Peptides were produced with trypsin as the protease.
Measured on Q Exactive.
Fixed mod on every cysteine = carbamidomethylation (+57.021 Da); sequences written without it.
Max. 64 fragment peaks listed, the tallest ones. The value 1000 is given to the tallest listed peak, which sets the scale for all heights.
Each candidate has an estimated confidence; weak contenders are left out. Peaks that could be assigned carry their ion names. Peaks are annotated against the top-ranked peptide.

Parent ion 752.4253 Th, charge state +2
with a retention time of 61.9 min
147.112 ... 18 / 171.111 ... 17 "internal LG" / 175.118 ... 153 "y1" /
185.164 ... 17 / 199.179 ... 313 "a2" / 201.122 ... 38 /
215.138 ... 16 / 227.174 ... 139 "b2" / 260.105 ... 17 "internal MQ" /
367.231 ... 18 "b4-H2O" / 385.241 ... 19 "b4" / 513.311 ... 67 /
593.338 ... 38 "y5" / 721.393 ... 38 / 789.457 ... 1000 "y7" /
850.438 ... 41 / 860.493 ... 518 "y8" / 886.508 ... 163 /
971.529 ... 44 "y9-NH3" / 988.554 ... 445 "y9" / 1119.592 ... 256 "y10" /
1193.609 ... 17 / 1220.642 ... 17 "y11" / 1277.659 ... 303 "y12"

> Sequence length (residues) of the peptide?
14 residues in total.

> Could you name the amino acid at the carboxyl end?
R = arginine.

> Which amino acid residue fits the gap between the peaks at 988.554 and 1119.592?
Delta = 131.038; match: methionine (M) (residue mass 131.040).

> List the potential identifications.
- LLGTMQAPVATFVR (99%)

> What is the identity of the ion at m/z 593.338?
At m/z 593.338 the ion is y5, which denotes the last 5 residues (ATFVR), charge 1+.

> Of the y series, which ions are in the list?
y1, y5, y7, y8, y9, y10, y11 and y12.

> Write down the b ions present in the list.
b2 and b4.